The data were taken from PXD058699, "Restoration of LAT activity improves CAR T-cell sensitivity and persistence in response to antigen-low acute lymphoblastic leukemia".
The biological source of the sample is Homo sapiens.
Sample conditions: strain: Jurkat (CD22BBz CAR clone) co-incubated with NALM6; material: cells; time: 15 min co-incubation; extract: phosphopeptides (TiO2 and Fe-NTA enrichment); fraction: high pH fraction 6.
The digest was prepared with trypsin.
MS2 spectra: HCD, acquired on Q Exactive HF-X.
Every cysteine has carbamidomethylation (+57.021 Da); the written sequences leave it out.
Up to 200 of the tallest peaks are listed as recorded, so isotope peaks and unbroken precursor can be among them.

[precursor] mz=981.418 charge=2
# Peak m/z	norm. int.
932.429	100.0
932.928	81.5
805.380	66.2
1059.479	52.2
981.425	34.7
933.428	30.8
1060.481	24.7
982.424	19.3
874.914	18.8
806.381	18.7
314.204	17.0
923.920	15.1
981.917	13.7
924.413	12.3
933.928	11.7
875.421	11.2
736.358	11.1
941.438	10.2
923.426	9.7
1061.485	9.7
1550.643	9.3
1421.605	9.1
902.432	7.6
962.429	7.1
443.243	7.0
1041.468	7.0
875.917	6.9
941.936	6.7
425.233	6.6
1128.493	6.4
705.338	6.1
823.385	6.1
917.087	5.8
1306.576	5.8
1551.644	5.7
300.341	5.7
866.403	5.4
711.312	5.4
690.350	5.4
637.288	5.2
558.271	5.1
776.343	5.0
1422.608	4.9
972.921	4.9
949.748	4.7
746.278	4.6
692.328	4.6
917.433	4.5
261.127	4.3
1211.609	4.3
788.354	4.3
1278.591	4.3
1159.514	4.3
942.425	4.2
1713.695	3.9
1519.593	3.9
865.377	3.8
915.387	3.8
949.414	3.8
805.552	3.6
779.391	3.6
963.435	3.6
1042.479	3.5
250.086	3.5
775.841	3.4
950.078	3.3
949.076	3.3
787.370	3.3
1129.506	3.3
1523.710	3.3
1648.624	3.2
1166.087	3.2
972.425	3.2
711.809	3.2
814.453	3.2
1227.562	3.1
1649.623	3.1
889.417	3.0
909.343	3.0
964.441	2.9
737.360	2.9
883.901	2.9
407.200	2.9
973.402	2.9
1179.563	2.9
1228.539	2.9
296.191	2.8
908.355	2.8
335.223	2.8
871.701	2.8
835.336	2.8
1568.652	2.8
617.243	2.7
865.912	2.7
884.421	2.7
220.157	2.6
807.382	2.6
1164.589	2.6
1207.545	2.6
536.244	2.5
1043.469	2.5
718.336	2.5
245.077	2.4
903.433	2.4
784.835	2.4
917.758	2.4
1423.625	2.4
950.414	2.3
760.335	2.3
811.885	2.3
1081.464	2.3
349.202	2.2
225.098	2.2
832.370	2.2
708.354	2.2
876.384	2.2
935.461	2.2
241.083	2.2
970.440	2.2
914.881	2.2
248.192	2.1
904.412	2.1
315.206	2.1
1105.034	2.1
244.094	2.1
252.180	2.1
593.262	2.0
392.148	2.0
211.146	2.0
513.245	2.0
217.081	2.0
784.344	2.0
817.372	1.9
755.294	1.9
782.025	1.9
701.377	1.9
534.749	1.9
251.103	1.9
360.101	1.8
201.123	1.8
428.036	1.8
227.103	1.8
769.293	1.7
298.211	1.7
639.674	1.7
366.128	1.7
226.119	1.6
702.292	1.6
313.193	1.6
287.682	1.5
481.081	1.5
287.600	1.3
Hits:
1. DER[Label:13C(6)]ETVS[Phospho]PPCFDEYK[Label:2H(4)] | very high
Modified residues: a heavy SILAC label on R3, phosphorylation on S7 and a SILAC label on K15
Elemental formula: C74[13C]6H115[2H]4N20O33PS
Share of listed intensity explained: 70%
Backbone bonds with an ion: 13 of 14
Protein match: PR domain zinc finger protein 2 (PRDM2, Q13029)
Location: 790-804
Protein's organism: Homo sapiens
Stretches of unproven order: Y14-K15
Explained peaks: 314.20 [y2 +YK[Label:2H(4)]] | 443.24 [y3 +E] | 558.27 [y4 +D] | 705.34 [y5 +F] | 865.38 [y6 +C] | 962.43 [y7 +P] | 1059.48 [y8 +P] | 923.92 [y14^2+] | 245.08 [b2 +DE] | 407.20 [b3 +R[Label:13C(6)]] | 536.24 [b4 +E] | 637.29 [b5 +T] | 736.36 [b6 +V] | 1519.59 [b12] | 1648.62 [b13 +E] | 296.19 [y2-18] | 425.23 [y3-18] | 1041.47 [y8-18] | 1128.49 [y9-98] | 1227.56 [y10-98] | 874.91 [y14-98^2+] | 914.88 [y14-18^2+] | 915.39 [y14-17^2+] | 718.34 [b6-18] | 805.38 [b7-98] | 902.43 [b8-98] | 1159.51 [b10-98] | 1306.58 [b11-98] | 1421.61 [b12-98] | 711.31 [b12-98^2+] | 1550.64 [b13-98] | 775.84 [b13-98^2+] | 1713.70 [b14-98] | 217.08 [a2] | 932.43 [p-98^2+] | 972.43 [p-18^2+] | 972.92 [p-17^2+] | 981.43 [p^2+] | 201.12 [internal TV] | 392.15 [internal FDE] | 617.24 [internal PPCFD] | 315.21 [y2 iso1] | 711.81 [b12-98^2+ iso1] | 737.36 [b6 iso1] | 776.34 [b13-98^2+ iso1] | 806.38 [b7-98 iso1] | 807.38 [b7-98 iso2] | 875.42 [y14-98^2+ iso1] | 875.92 [y14-98^2+ iso2] | 903.43 [b8-98 iso1] | 932.93 [p-98^2+ iso1] | 933.43 [p-98^2+ iso2] | 933.93 [p-98^2+ iso3] | 963.44 [y7 iso1] | 964.44 [y7 iso2] | 1042.48 [y8-18 iso1] | 1060.48 [y8 iso1] | 1061.49 [y8 iso2] | 1129.51 [y9-98 iso1] | 1422.61 [b12-98 iso1] | 1551.64 [b13-98 iso1] | 1649.62 [b13 iso1]